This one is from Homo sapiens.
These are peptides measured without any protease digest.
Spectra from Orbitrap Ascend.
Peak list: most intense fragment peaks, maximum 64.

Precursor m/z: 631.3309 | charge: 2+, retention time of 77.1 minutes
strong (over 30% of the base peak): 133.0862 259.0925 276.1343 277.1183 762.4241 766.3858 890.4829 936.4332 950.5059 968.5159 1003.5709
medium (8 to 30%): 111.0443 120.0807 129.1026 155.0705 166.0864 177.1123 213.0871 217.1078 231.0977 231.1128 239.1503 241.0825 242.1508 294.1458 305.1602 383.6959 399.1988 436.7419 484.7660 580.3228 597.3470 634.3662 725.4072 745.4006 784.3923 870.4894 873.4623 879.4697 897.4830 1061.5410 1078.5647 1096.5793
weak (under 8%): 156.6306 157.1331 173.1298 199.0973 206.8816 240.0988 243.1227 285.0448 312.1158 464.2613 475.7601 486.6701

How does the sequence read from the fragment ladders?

A precursor at m/z 631.3309 with charge 2+ means a neutral mass of 1260.647 Da.

With water plus a proton (19.018) as the starting point, the y ladder from the C-terminus reads:
y1 166.0864: +147.0686 = F
y2 294.1458: +128.0594 = Q
y? 634.3662: +340.2204 = an unassigned stretch
y? 762.4241: +128.0579 = Q
y? 890.4829: +128.0588 = Q
y? 1003.5709: +113.0880 = L/I
MH+ - last y ion: 258.08 = perhaps E + E

b-ion series, N-terminus onward, starting at 1.007 (a proton):
b2 259.0925: +258.0852 = perhaps E + E
b? 784.3923: +525.2998 = an unassigned stretch
b? 897.4830: +113.0907 = L/I
b? 968.5159: +71.0329 = A
b? 1096.5793: +128.0634 = Q
End of the b ladder to MH+ - H2O: 147.06 = F

Given the precursor mass, the b ion at 784.3923 and the y ion at 634.3662 break bonds that are 156.10 apart: R

Putting the steps together: [258.0852 Da]LQQRLAQF. This is not a full sequence. Read L as L or I.

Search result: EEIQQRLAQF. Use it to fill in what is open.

258.0852 = EE (calculated 258.085)
Total: 1260.646 Da calculated, 1260.647 Da from the precursor.

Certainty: almost certain
Peaks accounted for: 120.0807 immonium F | 166.0864 y1 | 231.0977 a2 | 241.0825 b2-H2O | 242.1508 internal-IQ | 259.0925 b2 | 276.1343 y2-H2O | 277.1183 y2-NH3 | 294.1458 y2 | 383.6959 b6-H2O 2+ | 475.7601 b8-H2O 2+ | 484.7660 b8 2+ | 634.3662 y5 | 745.4006 y6-NH3 | 762.4241 y6 | 766.3858 b6-H2O | 784.3923 b6 | 873.4623 y7-NH3 | 879.4697 b7-H2O | 890.4829 y7 | 897.4830 b7 | 950.5059 b8-H2O | 968.5159 b8 | 1003.5709 y8 | 1078.5647 b9-H2O | 1096.5793 b9